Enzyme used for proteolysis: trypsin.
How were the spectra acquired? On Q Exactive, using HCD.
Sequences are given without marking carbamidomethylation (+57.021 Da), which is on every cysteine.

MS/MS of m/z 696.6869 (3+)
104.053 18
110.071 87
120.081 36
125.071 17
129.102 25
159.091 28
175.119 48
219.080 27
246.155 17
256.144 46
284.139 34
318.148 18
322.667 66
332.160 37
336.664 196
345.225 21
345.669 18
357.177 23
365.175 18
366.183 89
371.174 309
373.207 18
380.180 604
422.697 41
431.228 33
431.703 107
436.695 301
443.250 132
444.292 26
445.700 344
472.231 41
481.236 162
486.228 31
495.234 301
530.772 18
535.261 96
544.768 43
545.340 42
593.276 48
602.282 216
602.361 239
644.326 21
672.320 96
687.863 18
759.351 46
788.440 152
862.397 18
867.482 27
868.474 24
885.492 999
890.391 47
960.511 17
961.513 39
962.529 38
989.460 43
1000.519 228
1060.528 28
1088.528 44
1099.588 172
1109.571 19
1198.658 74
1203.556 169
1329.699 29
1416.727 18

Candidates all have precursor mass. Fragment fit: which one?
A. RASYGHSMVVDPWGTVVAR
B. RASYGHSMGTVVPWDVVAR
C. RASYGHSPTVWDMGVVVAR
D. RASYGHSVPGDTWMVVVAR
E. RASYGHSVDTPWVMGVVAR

Option A. The counts of b and y ions that match are 27 for A, 15 for B, 11 for C, 12 for D and 11 for E.

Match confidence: 99%
What each peak is: 175.119 y1, 246.155 y2, 345.225 y3, 444.292 y4, 545.340 y5, 602.361 y6, 788.440 y7, 885.492 y8, 443.250 y8++, 1000.519 y9, 1099.588 y10, 1198.658 y11, 1329.699 y12, 1416.727 y13, 535.261 b5, 672.320 b6, 336.664 b6++, 759.351 b7, 380.180 b7++, 890.391 b8, 445.700 b8++, 989.460 b9, 495.234 b9++, 1088.528 b10, 544.768 b10++, 1203.556 b11, 602.282 b11++, 867.482 y8-H2O, 868.474 y8-NH3, 371.174 b7-H2O++, 436.695 b8-H2O++, 486.228 b9-H2O++, 593.276 b11-H2O++, 644.326 a6, 862.397 a8, 1060.528 a10, 219.080 int. SM, 256.144 int. PW-CO, 284.139 int. PW, 318.148 int. SMV, 104.053 imm M, 110.071 imm H, 159.091 imm W